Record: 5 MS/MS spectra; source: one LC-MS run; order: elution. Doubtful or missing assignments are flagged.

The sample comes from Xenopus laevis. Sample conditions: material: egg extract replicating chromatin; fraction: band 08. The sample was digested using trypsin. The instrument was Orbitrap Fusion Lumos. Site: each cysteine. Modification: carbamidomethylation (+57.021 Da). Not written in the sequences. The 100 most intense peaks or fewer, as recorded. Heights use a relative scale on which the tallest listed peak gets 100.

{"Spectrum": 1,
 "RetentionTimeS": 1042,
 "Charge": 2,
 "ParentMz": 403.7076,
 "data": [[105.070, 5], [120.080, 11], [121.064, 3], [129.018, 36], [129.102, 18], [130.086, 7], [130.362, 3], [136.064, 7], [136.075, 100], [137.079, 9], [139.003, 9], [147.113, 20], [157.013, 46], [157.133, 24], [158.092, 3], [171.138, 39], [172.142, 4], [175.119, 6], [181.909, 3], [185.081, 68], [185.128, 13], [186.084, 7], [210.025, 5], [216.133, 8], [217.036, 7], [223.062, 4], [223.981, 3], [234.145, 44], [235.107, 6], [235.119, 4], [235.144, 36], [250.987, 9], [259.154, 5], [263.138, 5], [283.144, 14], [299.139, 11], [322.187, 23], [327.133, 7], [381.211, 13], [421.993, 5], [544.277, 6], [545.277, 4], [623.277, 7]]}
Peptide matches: none found

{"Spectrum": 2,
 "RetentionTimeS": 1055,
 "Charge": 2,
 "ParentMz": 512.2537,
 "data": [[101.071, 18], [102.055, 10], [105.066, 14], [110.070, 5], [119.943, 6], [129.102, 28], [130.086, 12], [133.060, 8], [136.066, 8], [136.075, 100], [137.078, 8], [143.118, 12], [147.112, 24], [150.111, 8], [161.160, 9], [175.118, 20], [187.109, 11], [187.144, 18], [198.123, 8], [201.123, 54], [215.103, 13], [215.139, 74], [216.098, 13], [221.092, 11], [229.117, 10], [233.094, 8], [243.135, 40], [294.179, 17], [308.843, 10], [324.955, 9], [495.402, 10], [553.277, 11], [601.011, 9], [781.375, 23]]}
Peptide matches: no reliable match

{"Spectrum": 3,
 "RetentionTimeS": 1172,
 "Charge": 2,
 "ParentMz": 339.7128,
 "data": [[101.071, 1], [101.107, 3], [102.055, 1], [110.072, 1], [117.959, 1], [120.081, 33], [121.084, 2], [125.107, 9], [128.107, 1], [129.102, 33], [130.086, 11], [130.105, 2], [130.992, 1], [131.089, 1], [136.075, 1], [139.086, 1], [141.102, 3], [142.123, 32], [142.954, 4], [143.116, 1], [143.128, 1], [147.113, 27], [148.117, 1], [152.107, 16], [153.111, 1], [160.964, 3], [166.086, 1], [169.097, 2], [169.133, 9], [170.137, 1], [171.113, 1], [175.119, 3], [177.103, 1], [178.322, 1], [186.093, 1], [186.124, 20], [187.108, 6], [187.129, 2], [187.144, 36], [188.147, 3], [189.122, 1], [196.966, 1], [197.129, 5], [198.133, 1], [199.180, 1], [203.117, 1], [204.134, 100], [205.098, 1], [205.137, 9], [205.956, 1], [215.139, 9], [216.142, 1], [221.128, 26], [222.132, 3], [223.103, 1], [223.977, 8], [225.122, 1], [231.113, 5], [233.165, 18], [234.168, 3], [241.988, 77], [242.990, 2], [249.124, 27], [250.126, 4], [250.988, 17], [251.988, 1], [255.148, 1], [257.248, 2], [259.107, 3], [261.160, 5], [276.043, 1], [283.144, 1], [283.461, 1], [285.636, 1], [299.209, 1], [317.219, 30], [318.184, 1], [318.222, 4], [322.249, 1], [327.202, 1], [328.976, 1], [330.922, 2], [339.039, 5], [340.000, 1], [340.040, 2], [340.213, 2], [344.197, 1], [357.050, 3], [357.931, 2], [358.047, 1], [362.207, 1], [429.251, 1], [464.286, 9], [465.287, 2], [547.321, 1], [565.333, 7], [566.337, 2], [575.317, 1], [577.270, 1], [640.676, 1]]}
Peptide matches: no reliable match

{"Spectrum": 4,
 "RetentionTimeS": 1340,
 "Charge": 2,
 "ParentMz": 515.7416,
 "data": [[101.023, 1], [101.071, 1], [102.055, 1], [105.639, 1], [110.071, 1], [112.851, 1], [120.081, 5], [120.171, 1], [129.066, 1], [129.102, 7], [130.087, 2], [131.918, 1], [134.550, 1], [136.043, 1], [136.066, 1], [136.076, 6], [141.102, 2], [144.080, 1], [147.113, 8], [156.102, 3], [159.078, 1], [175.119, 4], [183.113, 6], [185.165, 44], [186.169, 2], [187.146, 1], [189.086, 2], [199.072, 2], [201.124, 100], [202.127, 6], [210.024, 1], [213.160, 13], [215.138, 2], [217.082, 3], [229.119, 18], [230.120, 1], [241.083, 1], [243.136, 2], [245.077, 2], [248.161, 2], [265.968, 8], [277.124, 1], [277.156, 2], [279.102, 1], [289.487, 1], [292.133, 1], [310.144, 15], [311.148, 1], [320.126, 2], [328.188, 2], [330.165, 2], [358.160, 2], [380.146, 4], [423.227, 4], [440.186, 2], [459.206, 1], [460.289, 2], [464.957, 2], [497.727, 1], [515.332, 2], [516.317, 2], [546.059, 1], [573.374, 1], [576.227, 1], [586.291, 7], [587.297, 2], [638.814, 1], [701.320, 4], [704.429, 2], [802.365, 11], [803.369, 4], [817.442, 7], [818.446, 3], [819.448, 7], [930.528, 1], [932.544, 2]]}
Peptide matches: unidentified
A peptide near this m/z would explain some peaks: VLDELTLAR, charge 2, m/z 515.30; its peaks: y1 175.119, b2 213.160, b3 328.188, y4 460.289, y5 573.374, y7 817.442, y8 930.528

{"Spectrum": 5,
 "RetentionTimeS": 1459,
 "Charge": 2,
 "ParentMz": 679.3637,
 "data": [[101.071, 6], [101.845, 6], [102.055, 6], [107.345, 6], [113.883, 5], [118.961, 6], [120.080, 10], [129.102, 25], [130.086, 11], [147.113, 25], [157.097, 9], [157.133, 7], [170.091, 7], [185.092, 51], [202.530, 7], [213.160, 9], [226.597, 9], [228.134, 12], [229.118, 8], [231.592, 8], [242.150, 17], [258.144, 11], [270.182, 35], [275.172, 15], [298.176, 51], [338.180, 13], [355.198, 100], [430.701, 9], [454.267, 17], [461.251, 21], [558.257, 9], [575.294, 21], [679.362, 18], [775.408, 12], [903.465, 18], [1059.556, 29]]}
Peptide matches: unidentified